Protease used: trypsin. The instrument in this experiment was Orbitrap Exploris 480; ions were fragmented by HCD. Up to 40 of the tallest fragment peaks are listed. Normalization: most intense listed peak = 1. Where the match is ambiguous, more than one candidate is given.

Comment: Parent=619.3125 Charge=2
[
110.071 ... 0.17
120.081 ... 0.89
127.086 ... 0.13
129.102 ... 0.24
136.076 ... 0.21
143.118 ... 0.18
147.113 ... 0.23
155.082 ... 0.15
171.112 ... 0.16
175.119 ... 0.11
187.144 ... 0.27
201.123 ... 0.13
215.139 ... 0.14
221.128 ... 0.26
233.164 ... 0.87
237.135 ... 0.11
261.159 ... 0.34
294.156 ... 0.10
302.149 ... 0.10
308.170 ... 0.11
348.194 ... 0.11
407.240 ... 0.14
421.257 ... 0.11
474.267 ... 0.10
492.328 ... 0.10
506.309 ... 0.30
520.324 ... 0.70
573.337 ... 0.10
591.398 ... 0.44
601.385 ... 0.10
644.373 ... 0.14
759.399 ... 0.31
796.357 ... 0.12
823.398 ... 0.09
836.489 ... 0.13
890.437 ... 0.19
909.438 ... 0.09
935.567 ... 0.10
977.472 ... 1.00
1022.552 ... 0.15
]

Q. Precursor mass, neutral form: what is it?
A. A neutral mass of 1236.610 Da follows from (m/z − 1.00728) × 2.

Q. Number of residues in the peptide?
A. Peptide length = 11 residues.

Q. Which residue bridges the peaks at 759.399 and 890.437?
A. Observed difference: 131.038. Matching residue: methionine (M). Residue mass: 131.040.

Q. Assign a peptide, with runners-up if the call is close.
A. FLSMDAVQQAK
Chance of being right: 99%
Also possible: -

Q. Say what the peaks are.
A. 120.081 [immonium F], 129.102 [y1-H2O], 143.118 [internal AV-CO], 147.113 [y1], 171.112 [internal AV], 201.123 [y2-NH3], 233.164 [a2], 261.159 [b2], 348.194 [b3], 474.267 [y4], 573.337 [y5], 644.373 [y6], 759.399 [y7], 890.437 [y8], 977.472 [y9]

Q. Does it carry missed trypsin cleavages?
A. Missed cleavages: none.

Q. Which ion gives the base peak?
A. m/z 977.472 is due to y9, that is, the last 9 residues (SMDAVQQAK), charge 1+.

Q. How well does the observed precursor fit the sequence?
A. The error is -5.5 ppm, given a calculated m/z of 619.3159.

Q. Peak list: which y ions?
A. y1, y4, y5, y6, y7, y8 and y9.